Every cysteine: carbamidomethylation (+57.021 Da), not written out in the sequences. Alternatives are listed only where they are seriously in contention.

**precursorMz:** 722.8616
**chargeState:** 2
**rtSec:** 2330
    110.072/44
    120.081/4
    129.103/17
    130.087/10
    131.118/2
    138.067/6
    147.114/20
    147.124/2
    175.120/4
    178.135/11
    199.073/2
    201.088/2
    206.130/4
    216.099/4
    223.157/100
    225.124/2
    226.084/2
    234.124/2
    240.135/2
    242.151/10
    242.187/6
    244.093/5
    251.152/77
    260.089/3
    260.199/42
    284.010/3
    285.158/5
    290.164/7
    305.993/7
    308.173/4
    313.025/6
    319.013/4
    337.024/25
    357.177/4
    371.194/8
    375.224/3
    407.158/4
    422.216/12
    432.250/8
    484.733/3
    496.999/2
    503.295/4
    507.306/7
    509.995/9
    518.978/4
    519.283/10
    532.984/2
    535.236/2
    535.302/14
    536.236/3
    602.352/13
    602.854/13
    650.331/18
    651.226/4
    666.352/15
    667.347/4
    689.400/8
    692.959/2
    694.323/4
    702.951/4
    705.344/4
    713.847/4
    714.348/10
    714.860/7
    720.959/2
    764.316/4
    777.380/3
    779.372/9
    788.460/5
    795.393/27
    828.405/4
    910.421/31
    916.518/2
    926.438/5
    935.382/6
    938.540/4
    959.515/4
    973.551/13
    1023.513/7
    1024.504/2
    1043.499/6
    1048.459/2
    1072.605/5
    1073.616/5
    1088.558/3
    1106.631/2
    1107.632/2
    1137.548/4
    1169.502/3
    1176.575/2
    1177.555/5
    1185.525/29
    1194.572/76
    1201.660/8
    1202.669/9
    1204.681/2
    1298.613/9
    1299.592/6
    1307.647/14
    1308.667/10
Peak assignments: 147.114 [y1+], 260.199 [y2+], 375.224 [y3+], 432.250 [y4+], 519.283 [y5+], 666.352 [y6+], 795.393 [y7+], 910.421 [y8+], 1023.513 [y9+], 1137.548 [y10+], 1194.572 [y11+], 1307.647 [y12+], 251.152 [b2+], 308.173 [b3+], 422.216 [b4+], 535.302 [b5+], 650.331 [b6+], 779.372 [b7+], 926.438 [b8+], 1185.525 [b11+], 1298.613 [b12+], 129.103 [y1-H2O+], 130.087 [y1-NH3+], 242.187 [y2-H2O+], 777.380 [y7-H2O+], 1176.575 [y11-H2O+], 1177.555 [y11-NH3+], 290.164 [b3-H2O+], 223.157 [a2+], 507.306 [a5+], 713.847 [parent-H2O++], 714.348 [parent-NH3++], 260.089 [internal SGD], 285.158 [internal IGN], 407.158 [internal FSGD], 110.072 [immonium H], 120.081 [immonium F]
Match: HIGNLN(deam)EFSGDLK
Match confidence: high, 99%
Molecular formula: C63H97N17O22
Calculated monoisotopic mass: 1443.6994 Da
Precursor mass error: +6.4 ppm
Explained intensity: 68%
Source protein: Transferrin receptor protein 2 (TFR2, Q9UP52)
Species: Homo sapiens
Precursor neutral mass: 1443.709 Da

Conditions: Derived from Homo sapiens. Digestion of the proteins employed trypsin. How were the ions fragmented? By HCD.